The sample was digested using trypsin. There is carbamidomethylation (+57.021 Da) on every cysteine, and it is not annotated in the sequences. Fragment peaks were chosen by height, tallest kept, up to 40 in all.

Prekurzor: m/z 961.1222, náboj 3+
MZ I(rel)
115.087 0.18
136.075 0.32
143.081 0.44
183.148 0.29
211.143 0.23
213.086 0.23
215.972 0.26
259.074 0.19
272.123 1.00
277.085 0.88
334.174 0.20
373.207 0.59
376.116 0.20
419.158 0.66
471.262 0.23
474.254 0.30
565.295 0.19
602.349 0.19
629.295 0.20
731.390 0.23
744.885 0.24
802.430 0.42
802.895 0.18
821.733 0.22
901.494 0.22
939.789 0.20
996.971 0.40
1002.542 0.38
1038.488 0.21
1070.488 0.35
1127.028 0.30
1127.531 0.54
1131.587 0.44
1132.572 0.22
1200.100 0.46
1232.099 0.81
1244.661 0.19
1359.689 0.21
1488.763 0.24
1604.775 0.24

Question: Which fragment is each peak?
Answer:
115.09  a2
143.08  b2
183.15  internal-PI-CO
211.14  internal-PI
259.07  internal-EM[Oxidation]-H2O
272.12  b3
277.09  internal-EM[Oxidation]
373.21  y3
419.16  b4
471.26  internal-M[Oxidation]PII
474.25  y4
565.30  b6-CH4SO
602.35  y5
629.30  b6
731.39  y6
802.43  y7
802.90  y15++
901.49  y8
939.79  prec-CH4SO+++
996.97  y19++
1002.54  y9
1038.49  y20-CH4SO++
1070.49  y20++
1127.03  y21++
1127.53  y21++ isotope
1131.59  y10
1200.10  y23-CH4SO++
1232.10  y23++
1244.66  y11
1359.69  y12
1604.78  y15

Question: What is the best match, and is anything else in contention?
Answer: AAEM[Oxidation]PIIM[Oxidation]ASTEGGMDIETVAEKTPEK
Assignment confidence: secure

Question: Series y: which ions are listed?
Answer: y3, y4, y5, y6, y7, y8, y9, y10, y11, y12, y15, y19, y20, y21 and y23.

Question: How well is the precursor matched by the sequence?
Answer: Calculation gives m/z 961.1220, hence an error of +0.2 ppm.